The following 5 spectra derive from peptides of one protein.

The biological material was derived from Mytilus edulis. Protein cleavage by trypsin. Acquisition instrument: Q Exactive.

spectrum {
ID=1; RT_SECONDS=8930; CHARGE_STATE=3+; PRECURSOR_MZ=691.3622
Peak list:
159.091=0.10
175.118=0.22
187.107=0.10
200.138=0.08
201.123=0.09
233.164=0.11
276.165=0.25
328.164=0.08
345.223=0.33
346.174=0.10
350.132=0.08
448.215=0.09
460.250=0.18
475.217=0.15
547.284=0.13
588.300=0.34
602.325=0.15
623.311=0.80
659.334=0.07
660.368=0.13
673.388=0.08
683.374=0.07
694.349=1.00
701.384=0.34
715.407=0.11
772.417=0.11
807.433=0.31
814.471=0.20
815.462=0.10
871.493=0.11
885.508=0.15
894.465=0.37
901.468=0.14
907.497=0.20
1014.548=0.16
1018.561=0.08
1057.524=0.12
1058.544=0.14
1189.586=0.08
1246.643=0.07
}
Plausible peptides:
1) NLDWLIKWDEVIVGDTR: 98%
Fragment assignments: W immonium 159.091 | y1+ 175.118 | a2+ 200.138 | y2+ 276.165 | y4+ 448.215 | y5+ 547.284 | y11++ 659.334 | y6+ 660.368 | y13++ 772.417 | y10+ 1189.586
Looks chimeric with: LPFTEILAEYSLAYDAVR (3+), giving y3+ 345.223 | y4+ 460.250 | b5+ 588.300 | y5+ 623.311 | y6+ 694.349 | b6+ 701.384 | y7+ 807.433 | b7+ 814.471 | b8+ 885.508 | y8+ 894.465 | b9+ 1014.548 | y9+ 1057.524

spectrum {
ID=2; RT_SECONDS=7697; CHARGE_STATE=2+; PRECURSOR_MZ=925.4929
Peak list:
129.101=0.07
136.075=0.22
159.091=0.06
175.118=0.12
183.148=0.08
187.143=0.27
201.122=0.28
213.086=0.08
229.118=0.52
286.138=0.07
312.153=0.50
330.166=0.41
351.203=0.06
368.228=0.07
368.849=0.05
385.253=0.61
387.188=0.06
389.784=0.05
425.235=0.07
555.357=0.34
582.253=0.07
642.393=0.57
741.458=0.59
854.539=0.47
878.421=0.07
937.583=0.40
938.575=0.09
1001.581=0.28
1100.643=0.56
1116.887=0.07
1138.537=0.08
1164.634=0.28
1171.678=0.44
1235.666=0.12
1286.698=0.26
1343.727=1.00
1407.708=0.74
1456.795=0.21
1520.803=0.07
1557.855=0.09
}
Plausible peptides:
1) VETIGDAYM(ox)IVSGLPIR: 99%
Fragment assignments: Y immonium 136.075 | y1+ 175.118 | a2+ 201.122 | b2+ 229.118 | internal-IGD 286.138 | b3-H2O+ 312.153 | b3+ 330.166 | y3-NH3+ 368.228 | y3+ 385.253 | b4-H2O+ 425.235 | y5+ 555.357 | y6+ 642.393 | y7+ 741.458 | y8+ 854.539 | y9+ 1001.581 | y10-CH4SO+ 1100.643 | y10+ 1164.634 | y11-CH4SO+ 1171.678 | y11+ 1235.666 | y12-CH4SO+ 1286.698 | y13-CH4SO+ 1343.727 | y13+ 1407.708 | y14+ 1520.803 | y15-CH4SO+ 1557.855

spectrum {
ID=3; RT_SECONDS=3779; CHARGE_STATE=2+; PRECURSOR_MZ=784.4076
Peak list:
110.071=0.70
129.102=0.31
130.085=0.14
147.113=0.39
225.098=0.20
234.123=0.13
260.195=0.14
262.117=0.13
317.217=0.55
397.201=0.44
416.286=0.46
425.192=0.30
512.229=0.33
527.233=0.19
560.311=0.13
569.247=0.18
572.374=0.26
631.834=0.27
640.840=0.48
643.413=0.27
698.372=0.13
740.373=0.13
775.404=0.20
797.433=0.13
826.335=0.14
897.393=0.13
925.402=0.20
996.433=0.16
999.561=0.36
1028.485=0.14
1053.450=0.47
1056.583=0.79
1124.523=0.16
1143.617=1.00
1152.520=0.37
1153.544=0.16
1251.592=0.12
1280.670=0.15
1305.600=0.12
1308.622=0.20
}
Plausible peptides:
1) VGMHSGPC(cam)VAGVVGLK: 99%
Fragment assignments: H immonium 110.071 | a2+ 129.102 | y1-NH3+ 130.085 | y1+ 147.113 | internal-HS 225.098 | y2+ 260.195 | y3+ 317.217 | a4+ 397.201 | y4+ 416.286 | b4+ 425.192 | b5+ 512.229 | b11++ 527.233 | b6+ 569.247 | y6+ 572.374 | y13-H2O++ 631.834 | y13++ 640.840 | y7+ 643.413 | precursor-H2O++ 775.404 | b8+ 826.335 | b9+ 925.402 | b10+ 996.433 | y10+ 999.561 | b11+ 1053.450 | y11+ 1056.583 | a12+ 1124.523 | y12+ 1143.617 | b12+ 1152.520 | b13+ 1251.592 | y13+ 1280.670 | b14+ 1308.622

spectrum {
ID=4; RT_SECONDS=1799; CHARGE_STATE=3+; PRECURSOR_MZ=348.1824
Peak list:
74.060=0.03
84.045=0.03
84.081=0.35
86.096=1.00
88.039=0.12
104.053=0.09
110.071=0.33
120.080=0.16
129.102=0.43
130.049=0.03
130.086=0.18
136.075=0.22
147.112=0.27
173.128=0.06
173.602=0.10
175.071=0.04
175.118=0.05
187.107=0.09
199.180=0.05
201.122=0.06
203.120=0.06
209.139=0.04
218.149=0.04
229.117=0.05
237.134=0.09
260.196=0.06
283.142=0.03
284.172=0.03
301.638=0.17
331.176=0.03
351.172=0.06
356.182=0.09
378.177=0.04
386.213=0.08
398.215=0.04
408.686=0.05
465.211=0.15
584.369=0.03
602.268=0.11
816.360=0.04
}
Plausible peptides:
1) LLDVHSC(cam)AK: 99%
Fragment assignments: y1++ 74.060 | K-NH3 immonium 84.081 | L/I immonium 86.096 | D immonium 88.039 | H immonium 110.071 | y1-H2O+ 129.102 | y1-NH3+ 130.086 | y1+ 147.112 | a2+ 199.180 | y2-NH3+ 201.122 | internal-VH-CO 209.139 | y2+ 218.149 | internal-LD 229.117 | internal-VH 237.134 | y5++ 301.638 | y6++ 351.172 | y3+ 378.177 | y7++ 408.686 | y4+ 465.211 | y5+ 602.268 | y7+ 816.360

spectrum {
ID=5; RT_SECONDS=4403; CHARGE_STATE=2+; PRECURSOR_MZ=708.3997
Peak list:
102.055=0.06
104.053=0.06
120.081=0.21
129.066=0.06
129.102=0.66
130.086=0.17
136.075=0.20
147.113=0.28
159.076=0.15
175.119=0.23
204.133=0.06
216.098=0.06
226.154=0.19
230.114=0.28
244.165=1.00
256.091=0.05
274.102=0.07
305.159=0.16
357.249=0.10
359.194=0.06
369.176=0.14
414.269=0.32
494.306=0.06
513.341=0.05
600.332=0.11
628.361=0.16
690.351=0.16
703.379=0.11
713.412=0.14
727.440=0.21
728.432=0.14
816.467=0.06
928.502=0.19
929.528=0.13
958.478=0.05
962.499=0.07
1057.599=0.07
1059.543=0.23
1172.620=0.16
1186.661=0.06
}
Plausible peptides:
1) KTEQLISQMLPK: 99%
Fragment assignments: E immonium 102.055 | M immonium 104.053 | y1-H2O+ 129.102 | y1-NH3+ 130.086 | y1+ 147.113 | internal-SQ 216.098 | y2-H2O+ 226.154 | y2+ 244.165 | y3+ 357.249 | b3+ 359.194 | b5+ 600.332 | y6+ 703.379 | b6+ 713.412 | y7+ 816.467 | b8+ 928.502 | y9+ 1057.599 | b9+ 1059.543 | b10+ 1172.620 | y10+ 1186.661

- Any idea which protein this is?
  Guanylate cyclase (MEDL_20073, A0A8S3RGD5).